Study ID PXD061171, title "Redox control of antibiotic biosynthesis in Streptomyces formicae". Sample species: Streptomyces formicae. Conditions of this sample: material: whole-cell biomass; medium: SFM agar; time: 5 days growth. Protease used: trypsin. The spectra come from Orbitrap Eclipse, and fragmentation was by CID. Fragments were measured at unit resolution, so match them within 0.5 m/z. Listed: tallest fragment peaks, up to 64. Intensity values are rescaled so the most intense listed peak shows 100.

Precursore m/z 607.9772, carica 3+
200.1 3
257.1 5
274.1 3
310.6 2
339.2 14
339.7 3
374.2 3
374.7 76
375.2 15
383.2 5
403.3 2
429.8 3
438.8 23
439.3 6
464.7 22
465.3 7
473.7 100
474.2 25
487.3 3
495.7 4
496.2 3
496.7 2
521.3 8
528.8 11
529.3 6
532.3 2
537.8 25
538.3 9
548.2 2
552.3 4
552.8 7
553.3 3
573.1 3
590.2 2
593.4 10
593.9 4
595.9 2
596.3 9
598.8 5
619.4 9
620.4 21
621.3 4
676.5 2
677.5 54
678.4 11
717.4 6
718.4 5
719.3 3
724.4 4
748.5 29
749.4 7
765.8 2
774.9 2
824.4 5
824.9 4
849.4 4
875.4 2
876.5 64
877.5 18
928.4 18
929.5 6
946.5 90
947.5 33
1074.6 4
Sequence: (+304.21)-TDVGAQPTESEEVR, probability 99%
Modifications: a TMTpro tag on the N-terminus | Chemical formula: C69[13C]7H125N19[15N]2O30 | Theoretical neutral mass: 1820.9077 Da | Error: +1.1 ppm | Bond coverage: 10 of 13 | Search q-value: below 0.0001 | Protein match: 2-hydroxyhepta-2,4-diene-1,7-dioate isomerase (KY5_2588c, A0A291Q7V5) | Measured neutral mass: 1820.910 Da | Residues whose order the peaks leave open: T1-D2, A5-Q6, T8-E9
Peak assignments:
* 274.1 = y2+
* 403.3 = y3+
* 532.3 = y4+
* 619.4 = y5+
* 849.4 = y7+
* 946.5 = y8+
* 473.7 = y8++
* 521.3 = b2+
* 620.4 = b3+
* 677.5 = b4+
* 876.5 = b6+
* 438.8 = b6++
* 487.3 = b7++
* 774.9 = b12++
* 824.4 = b13++
* 928.4 = y8-H2O+
* 464.7 = y8-H2O++
* 374.7 = y6++ or b5++
* 528.8 = b8-H2O++ or y9-H2O++
* 537.8 = y9++ or b8++
* 748.5 = b5+ or y6+
* 621.3 = b3+ iso1
* 678.4 = b4+ iso1
* 877.5 = b6+ iso1
* 947.5 = y8+ iso1